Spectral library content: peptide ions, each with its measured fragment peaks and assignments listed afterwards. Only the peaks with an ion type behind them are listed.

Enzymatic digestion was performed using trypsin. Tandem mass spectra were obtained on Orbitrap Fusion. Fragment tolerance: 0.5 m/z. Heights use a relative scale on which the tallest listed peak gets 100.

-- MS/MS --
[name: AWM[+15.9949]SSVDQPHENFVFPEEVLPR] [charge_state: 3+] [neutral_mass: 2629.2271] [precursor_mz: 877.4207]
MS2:
230.1: 36 a2,
258.1: 53 b2,
405.1: 19 b3,
420.2: 22 y7 2+,
742.3: 22 y6,
773.3: 22 b13 2+,
807.3: 27 y13 2+,
839.4: 88 y7,
855.3: 72 y14 2+,
919.9: 21 y15 2+,
977.4: 24 y16 2+,
986.5: 65 y8,
987.5: 32 y8 M+1,
1027.0: 28 y17 2+,
1070.4: 36 y18 2+,
1085.6: 22 y9,
1113.5: 100 y19 2+,
1155.5: 28 b10,
1187.5: 79 y20 2+
How sure: 99%

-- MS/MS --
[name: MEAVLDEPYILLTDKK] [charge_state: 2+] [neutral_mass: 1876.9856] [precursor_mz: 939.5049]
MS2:
130.1: 15 y1-NH3,
147.1: 11 y1,
233.1: 21 a2,
243.1: 12 b2-H2O,
261.0: 44 b2,
275.2: 19 y2,
332.1: 100 b3,
403.2: 46 a4,
431.1: 47 b4,
491.3: 14 y4,
544.2: 15 b5,
604.4: 20 y5,
659.3: 21 b6,
717.4: 22 y6,
774.1: 11 y13 2+,
809.4: 18 y14 2+,
930.4: 13 precursor-H2O 2+,
993.4: 10 y8,
1090.6: 94 y9,
1091.6: 51 y9 M+1,
1219.6: 29 y10,
1220.7: 16 y10 M+1,
1334.6: 54 y11,
1335.7: 36 y11 M+1,
1447.7: 42 y12,
1448.7: 35 y12 M+1
How sure: 99%